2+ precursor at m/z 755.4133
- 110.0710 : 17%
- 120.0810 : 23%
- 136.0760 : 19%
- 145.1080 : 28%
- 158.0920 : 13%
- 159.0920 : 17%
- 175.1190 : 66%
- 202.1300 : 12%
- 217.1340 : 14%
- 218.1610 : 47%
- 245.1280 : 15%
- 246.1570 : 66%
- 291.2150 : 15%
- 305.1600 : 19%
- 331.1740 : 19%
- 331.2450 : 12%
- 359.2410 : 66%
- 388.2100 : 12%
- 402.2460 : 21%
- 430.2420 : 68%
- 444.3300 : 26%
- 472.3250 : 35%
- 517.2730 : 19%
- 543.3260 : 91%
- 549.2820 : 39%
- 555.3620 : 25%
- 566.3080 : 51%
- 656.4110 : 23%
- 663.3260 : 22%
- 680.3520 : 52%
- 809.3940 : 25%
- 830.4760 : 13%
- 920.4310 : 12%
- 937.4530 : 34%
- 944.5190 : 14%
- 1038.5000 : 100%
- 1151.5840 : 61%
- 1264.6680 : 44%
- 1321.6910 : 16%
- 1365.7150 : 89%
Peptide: (itraq4)-TLLTQENPFFR
ID confidence: 99%
Chemical formula: C67[13C]3H108N17[15N]O19; Monoisotopic mass: 1508.8109 Da; Precursor mass error: +0.8 ppm; Share of listed intensity explained: 68%; Observed mass: 1508.812 Da; Residues whose order the peaks leave open: P8-F10
Assignments: 175.12 = y1+, 566.31 = y4+, 680.35 = y5+, 809.39 = y6+, 937.45 = y7+, 1038.50 = y8+, 1151.58 = y9+, 1264.67 = y10+, 246.16 = b1+, 359.24 = b2+, 472.33 = b3+, 830.48 = b6+, 944.52 = b7+, 158.09 = y1-NH3+, 305.16 = y2-NH3+, 549.28 = y4-NH3+, 663.33 = y5-NH3+, 920.43 = y7-NH3+, 555.36 = b4-H2O+, 218.16 = a1+, 331.25 = a2+, 444.33 = a3+, 217.13 = int PF-CO, 245.13 = int PF, 120.08 = imm F, 145.11 = tag ion

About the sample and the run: This one is from Mus musculus. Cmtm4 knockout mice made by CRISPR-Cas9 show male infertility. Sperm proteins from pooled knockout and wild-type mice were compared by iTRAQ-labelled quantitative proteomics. Protein digestion was performed with trypsin. Tandem mass spectra were obtained on Q Exactive.